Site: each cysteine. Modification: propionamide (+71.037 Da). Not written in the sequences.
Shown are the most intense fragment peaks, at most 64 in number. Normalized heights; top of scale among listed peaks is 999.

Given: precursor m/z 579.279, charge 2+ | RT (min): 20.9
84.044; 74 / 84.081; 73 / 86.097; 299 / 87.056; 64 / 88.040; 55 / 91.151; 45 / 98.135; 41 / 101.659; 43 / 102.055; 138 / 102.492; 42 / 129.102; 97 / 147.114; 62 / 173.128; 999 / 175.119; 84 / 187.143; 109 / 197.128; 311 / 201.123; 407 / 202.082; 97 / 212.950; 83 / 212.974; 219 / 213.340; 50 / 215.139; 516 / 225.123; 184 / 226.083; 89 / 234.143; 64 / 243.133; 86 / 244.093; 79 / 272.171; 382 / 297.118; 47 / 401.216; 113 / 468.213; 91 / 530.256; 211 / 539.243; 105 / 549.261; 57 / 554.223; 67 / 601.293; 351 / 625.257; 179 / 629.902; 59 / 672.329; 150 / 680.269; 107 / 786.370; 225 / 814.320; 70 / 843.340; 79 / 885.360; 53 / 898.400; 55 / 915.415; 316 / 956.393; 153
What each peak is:
  175.119 y1
  272.171 y2
  401.216 y3
  530.256 y4
  601.293 y5
  672.329 y6
  786.370 y7
  915.415 y8
  243.133 b2
  225.123 b2-H2O
  468.213 b4-H2O
  539.243 b5-H2O
  102.055 a1
  215.139 a2
  226.083 internal EN-H2O
  244.093 internal EN
  84.044 Imm-E-H2O
  86.097 Imm-L/I
  87.056 Imm-N
Ranked matches:
1. EIENAAEEPR (very likely, 90%)
Mods: none
Molecular formula: C47H76N14O20
Calculated monoisotopic mass: 1156.5360 Da
Matched intensity: 49%
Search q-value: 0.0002
From protein: USP domain-containing protein (A7E3A0)
Protein positions: 13-22
Species: Bos taurus
Observed mass: 1156.543 Da

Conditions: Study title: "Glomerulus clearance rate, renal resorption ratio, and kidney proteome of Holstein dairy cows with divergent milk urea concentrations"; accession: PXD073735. Source organism: Bos taurus. Sample details: strain: German Holstein; material: kidney cortex and medulla; medium: total mixed ration, 15% crude protein. The protein sample was treated with trypsin for digestion. MS instrument: Q Exactive HF.